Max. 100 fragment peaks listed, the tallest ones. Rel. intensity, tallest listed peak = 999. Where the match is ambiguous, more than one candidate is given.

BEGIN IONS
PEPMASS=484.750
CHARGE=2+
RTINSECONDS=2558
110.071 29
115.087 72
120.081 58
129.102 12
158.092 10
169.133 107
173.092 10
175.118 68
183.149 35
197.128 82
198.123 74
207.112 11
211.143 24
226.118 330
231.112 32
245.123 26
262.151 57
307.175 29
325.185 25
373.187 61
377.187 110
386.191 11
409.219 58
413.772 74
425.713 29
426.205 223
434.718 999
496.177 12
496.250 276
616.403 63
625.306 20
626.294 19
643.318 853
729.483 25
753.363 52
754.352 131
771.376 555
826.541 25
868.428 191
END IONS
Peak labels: 175.12 is y1 | 262.15 is y2 | 409.22 is y3 | 496.25 is y4 | 643.32 is y5 | 771.38 is y6 | 386.19 is y6++ | 868.43 is y7 | 434.72 is y7++ | 197.13 is b2 | 325.19 is b3 | 158.09 is y1-NH3 | 245.12 is y2-NH3 | 625.31 is y5-H2O | 626.29 is y5-NH3 | 753.36 is y6-H2O | 754.35 is y6-NH3 | 377.19 is y6-H2O++ | 425.71 is y7-H2O++ | 426.21 is y7-NH3++ | 307.18 is b3-H2O | 169.13 is a2 | 198.12 is internal PQ-CO | 226.12 is internal PQ | 373.19 is internal PQF | 120.08 is imm. F
Proposed peptide: VPQFSFSR as its M+1 isotope, fairly confident, 90%
Mods: none
Matched intensity: 91%
Backbone bonds with an ion: 7 of 7
Source protein: Multifunctional protein CAD (CAD, P27708)
Observed mass: 967.485 Da (M+1 peak)
Residues the ladder does not order: none

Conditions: Species: Homo sapiens. Enzymatic digestion was performed using trypsin. How were the ions fragmented? By HCD.